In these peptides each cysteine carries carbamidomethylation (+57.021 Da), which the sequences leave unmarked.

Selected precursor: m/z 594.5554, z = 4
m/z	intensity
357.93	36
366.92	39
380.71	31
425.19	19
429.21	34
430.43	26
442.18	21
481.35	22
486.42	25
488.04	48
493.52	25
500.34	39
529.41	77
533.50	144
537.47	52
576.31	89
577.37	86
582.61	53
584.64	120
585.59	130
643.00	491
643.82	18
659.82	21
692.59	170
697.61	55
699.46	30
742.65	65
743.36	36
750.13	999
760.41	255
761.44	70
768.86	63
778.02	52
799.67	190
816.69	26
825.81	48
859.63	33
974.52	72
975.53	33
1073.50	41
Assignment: EANKDGYVDVVQLEYNLLHR
Certainty: strong
PTMs: none | Theoretical neutral mass: 2374.1917 Da | Precursor error: +0.3 ppm | Explained intensity: 66% | Residues whose order the peaks leave open: E1-Y7, V11-Q12, L13-R20
Peak annotations: y8++ 529.41 | y10++ 643.00 | y11++ 692.59 | y12++ 750.13 | y13++ 799.67 | y13+++ 533.50 | b12++ 659.82 | b7-H2O 760.41 | b9-H2O 974.52 | b10-H2O 1073.50 | b7-H2O iso1 761.44 | b9-H2O iso1 975.53

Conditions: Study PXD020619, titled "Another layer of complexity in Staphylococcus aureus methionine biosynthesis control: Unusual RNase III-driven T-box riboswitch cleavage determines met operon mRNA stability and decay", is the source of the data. Source species: Staphylococcus aureus subsp. aureus str. Newman. Recorded for this sample: strain: Newman; material: cells; medium: chemically defined medium without methionine; treatment: methionine addition after methionine deprivation; dose: 10 mM methionine. Peptides were produced with trypsin as the protease. Low-resolution MS/MS; allow 0.5 m/z on fragment masses.